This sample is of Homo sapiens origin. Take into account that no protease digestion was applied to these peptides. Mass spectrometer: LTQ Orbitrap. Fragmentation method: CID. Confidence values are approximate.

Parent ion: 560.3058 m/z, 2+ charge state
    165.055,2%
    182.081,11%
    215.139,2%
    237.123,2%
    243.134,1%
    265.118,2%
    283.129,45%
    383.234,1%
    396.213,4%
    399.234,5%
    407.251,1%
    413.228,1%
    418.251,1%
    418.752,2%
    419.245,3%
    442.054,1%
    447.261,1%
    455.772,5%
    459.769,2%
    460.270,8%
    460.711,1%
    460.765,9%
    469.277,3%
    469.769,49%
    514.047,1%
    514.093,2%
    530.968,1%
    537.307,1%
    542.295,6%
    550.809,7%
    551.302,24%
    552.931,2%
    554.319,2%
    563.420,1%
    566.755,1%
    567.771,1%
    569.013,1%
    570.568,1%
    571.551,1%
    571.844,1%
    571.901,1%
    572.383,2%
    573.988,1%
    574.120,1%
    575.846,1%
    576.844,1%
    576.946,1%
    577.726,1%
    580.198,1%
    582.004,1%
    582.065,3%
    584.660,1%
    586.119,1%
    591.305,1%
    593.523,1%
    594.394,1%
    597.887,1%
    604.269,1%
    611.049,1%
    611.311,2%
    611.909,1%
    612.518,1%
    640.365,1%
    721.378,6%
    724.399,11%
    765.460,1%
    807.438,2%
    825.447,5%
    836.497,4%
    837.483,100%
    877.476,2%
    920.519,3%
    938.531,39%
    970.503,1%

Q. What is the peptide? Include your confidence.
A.
* IERPDLITY	99%

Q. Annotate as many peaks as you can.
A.
ion	m/z
b7	837.483
b8++	469.769
y2	283.129
b8	938.531
precursor-H2O++	551.302
b6	724.399
y1	182.081
b8-H2O++	460.765
y6	721.378
b3	399.234
y3	396.213
b7++	419.245
b8-H2O	920.519
y7	877.476
y2-H2O	265.118
b5	611.311
a2	215.139
b2	243.134

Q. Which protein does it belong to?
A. Actin-binding LIM protein 1 (ABLIM1, O14639), residues 398 to 406.

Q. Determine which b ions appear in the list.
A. b2, b3, b5, b6, b7 and b8.